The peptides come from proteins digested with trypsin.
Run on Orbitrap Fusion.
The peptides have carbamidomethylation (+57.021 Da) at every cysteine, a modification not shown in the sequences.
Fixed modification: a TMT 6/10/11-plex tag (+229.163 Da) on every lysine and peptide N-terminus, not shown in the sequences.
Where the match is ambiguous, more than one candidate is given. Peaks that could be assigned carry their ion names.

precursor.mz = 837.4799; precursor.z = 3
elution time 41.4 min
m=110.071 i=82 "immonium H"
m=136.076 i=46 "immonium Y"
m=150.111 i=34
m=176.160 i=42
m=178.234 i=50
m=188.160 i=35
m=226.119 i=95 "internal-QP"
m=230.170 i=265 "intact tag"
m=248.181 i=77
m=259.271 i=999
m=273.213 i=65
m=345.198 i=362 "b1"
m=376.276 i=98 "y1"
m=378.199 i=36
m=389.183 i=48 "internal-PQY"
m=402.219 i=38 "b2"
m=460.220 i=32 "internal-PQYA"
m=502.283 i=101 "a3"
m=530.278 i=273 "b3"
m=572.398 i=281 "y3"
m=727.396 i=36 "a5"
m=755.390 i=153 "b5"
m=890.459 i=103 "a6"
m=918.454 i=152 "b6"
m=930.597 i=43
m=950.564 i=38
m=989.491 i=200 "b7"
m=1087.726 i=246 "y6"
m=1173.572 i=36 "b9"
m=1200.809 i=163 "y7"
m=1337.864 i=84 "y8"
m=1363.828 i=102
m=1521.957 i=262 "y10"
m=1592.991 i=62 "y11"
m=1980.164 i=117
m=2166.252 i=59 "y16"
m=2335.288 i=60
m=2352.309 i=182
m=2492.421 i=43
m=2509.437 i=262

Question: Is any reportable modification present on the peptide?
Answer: Yes, the peptide carries deamidation on N1.

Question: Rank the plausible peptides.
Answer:
  N[Deamidated]GQPQYAPSHLGTKPVK (0.99)

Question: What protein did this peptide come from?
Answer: Small, acid-soluble spore protein N (sspN, Q7WY69), residues 7 to 23.